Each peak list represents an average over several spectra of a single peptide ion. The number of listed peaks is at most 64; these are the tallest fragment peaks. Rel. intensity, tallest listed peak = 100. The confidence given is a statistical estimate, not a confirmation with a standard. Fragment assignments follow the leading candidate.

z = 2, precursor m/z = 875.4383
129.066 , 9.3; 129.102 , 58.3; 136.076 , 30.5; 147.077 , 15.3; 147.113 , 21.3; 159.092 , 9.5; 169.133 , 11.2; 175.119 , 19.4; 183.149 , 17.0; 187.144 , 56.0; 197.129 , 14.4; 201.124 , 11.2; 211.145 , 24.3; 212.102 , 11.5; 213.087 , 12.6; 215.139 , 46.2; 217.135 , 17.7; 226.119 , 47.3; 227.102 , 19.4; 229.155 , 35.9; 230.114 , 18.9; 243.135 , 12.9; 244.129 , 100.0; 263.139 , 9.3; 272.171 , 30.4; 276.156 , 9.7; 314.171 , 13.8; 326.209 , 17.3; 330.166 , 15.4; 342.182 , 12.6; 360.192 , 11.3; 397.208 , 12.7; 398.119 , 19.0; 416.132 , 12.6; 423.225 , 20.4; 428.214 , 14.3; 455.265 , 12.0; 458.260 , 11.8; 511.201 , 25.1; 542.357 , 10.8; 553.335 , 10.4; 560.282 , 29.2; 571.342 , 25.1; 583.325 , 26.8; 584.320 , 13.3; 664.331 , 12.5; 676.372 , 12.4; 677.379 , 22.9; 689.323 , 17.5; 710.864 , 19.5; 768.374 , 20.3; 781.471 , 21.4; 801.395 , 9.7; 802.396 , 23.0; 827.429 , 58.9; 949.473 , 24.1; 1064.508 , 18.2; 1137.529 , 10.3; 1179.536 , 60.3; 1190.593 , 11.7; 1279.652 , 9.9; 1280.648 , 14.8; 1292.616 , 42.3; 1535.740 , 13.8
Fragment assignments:
129.102  y1-H2O+
147.113  y1+
187.144  a2+
197.129  b2-H2O+
215.139  b2+
276.156  y2+
330.166  b3+
423.225  y3+
458.260  b4+
553.335  b5-H2O+
560.282  y4+
571.342  b5+
664.331  b11++
689.323  y5+
710.864  y11++
768.374  y12++
801.395  b7+
949.473  y7+
1064.508  y8+
1179.536  y9+
1190.593  b10+
1292.616  y10+
1535.740  y12+
ID: TLDKIDDFIEHFEK
How sure: secure, 99%
Could also be: none
Modified residues: none; Theoretical neutral mass: 1748.8621 Da; Share of listed intensity explained: 40%; Order not fixed by the main ion series: T1-L2, F8-I9

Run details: Species: Escherichia coli. Fragmentation was done with HCD.